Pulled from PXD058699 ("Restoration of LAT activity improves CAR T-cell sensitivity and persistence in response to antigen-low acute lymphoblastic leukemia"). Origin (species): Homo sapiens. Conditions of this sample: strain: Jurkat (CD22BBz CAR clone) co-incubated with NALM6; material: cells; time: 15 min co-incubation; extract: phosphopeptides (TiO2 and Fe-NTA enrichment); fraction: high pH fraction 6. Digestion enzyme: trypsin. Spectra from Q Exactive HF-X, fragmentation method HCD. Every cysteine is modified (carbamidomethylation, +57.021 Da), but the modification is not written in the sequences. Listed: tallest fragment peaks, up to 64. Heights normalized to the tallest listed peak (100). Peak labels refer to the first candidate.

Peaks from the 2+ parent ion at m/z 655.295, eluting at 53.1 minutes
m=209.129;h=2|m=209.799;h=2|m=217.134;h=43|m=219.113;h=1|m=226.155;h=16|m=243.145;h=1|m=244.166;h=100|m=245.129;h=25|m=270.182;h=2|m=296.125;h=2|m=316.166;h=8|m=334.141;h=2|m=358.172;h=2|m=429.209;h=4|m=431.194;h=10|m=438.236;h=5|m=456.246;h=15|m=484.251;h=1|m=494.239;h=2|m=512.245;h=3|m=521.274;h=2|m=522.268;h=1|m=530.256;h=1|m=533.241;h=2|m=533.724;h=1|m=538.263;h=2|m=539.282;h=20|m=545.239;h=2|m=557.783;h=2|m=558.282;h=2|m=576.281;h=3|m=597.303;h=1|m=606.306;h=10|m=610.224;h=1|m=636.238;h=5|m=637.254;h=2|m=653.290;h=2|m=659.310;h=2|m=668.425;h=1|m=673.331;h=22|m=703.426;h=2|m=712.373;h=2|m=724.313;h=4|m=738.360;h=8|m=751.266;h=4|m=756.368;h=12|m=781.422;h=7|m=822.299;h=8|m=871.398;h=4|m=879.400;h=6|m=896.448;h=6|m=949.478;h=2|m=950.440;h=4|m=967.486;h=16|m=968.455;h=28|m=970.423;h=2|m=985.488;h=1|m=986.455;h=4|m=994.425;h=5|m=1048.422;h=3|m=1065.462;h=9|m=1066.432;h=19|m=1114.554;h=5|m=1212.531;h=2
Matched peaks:
244.166,y2
456.246,y4
879.400,y8
994.425,y9
1065.462,y10
1212.531,y11
245.129,b2
316.166,b3
431.194,b4
545.239,b6
673.331,b7
1066.432,b10
226.155,y2-H2O
438.236,y4-H2O
539.282,y5-H3PO4
781.422,y8-H3PO4
896.448,y9-H3PO4
967.486,y10-H3PO4
484.251,y10-H3PO4 2+
1114.554,y11-H3PO4
557.783,y11-H3PO4 2+
756.368,b8-H3PO4
968.455,b10-H3PO4
1048.422,b10-H2O
217.134,a2
606.306,prec-H3PO4 2+
219.113,internal FA
243.145,internal GGK
334.141,internal FAD
358.172,internal DGGK
558.282,y11-H3PO4 2+ iso1
Peptide: PFADGGKT(+79.97)PDPK 0.99
Modifications: phosphorylation on T8 | Theoretical neutral mass: 1308.5751 Da | Intensity explained: 82% | Protein match: Splicing factor 3B subunit 1 (SF3B1, O75533) | Residues: 135-146 | Neutral mass: 1308.575 Da | Order taken from the database: P9-D10, P11-K12